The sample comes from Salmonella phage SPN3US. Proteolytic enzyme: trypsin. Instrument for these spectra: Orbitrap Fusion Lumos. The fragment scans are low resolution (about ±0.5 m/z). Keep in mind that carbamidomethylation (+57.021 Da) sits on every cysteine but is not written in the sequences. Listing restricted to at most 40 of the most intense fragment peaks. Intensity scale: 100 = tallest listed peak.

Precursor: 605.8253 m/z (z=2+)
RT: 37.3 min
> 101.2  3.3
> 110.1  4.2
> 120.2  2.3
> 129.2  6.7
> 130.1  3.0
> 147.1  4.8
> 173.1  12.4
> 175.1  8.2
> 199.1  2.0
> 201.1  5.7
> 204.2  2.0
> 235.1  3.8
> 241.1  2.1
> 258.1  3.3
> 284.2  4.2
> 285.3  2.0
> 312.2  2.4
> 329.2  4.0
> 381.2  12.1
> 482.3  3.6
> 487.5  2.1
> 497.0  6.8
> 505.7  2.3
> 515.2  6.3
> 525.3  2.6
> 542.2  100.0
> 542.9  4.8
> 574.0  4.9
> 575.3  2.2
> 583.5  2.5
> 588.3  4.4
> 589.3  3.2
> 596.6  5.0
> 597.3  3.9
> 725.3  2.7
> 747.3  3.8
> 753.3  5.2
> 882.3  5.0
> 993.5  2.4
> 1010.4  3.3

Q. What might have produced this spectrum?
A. SLQESALTPHK (confident, 99%)

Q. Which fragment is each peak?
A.
  110.1 Imm-H
  129.2 y(1)-H2O
  147.1 y(1)
  173.1 a(2)
  201.1 b(2)
  284.2 y(2)
  312.2 b(3)-NH3
  329.2 b(3)
  381.2 y(3)
  482.3 y(4)
  505.7 y(9)++
  588.3 a(6)
  753.3 y(7)
  993.5 y(9)-NH3
  1010.4 y(9)

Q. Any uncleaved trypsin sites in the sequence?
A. None were missed.

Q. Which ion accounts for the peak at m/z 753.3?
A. The peak at m/z 753.3 is y(7): the last 7 residues (SALTPHK), charge 1+.

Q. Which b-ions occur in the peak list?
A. b2 and b3.

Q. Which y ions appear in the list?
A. y1, y2, y3, y4, y7 and y9.